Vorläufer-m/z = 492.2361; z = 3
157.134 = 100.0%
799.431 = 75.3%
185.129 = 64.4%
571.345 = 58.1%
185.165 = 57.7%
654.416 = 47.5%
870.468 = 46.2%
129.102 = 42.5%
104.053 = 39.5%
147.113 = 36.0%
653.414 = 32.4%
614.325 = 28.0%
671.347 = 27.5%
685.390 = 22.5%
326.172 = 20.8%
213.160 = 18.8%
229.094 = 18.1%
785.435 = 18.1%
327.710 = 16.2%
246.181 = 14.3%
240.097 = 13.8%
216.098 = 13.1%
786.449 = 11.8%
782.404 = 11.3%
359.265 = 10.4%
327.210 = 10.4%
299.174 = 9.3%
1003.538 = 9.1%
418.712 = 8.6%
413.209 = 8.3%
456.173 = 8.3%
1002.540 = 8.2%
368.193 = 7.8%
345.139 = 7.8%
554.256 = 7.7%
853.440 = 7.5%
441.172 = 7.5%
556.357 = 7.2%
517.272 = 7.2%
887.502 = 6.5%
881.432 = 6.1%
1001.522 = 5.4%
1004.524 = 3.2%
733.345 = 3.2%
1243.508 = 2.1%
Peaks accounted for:
y1 +K 147.113
y4 +NQQ 517.272
y5 +P 614.325
y6 +G 671.347
b2 +NT 216.098
y1-H2O 129.102
immonium M 104.053
Match: NTLTENMGPNQQK
How sure: 0.90
Modifications: none; Molecular formula: C59H99N19O23S; Error: -1.2 ppm; Matched intensity: 20%; Bond coverage: 5 of 12; Residues whose order the peaks leave open: N1-T2, L3-M7, N10-Q12
Apparently also in the isolation window: LANNPDIVK (2+, m/z 492.28): b2 185.129, y2 246.181, b3 299.174, y3 359.265, y5 571.345, y6 685.390, y7 799.431, y8 870.468

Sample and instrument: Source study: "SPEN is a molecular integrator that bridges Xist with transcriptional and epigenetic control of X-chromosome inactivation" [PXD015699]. organism=Mus musculus. Sample details: material: nuclear extract; extract: GFP-trap immunoprecipitate. For digestion, trypsin was used. Acquisition details: instrument Q Exactive HF-X, fragmentation HCD.